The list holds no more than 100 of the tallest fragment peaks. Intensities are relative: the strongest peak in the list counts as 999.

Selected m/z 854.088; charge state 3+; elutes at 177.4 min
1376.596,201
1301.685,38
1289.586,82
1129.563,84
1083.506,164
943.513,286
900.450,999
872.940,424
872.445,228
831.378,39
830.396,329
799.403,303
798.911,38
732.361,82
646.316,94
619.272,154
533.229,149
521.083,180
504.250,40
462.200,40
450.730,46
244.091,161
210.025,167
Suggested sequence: DQFAALIAAPSVSC(+57.02)TQPALDQSNR
ID confidence: 99%
Mods: carbamidomethylation on C14 | Calculated mass: 2559.2388 Da | Bond coverage: 12 of 23 | Precursor neutral mass: 2559.242 Da
Explained peaks: y4 (504.250); y5 (619.272); y6 (732.361); y8 (900.450); y8^2 (450.730); y10 (1129.563); y11 (1289.586); y12 (1376.596); y15^2 (830.396); b2 (244.091); b4 (462.200); b5 (533.229); b6 (646.316)

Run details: Species sampled: Pseudomonas putida KT2440. Recorded for this sample: strain: PaW85 (KT2440 isogenic); material: whole cells; genotype: truA deletion; medium: M9 glucose + casamino acids; time: mid-log phase. Peptides were generated by digestion with trypsin. Acquired on LTQ Orbitrap XL.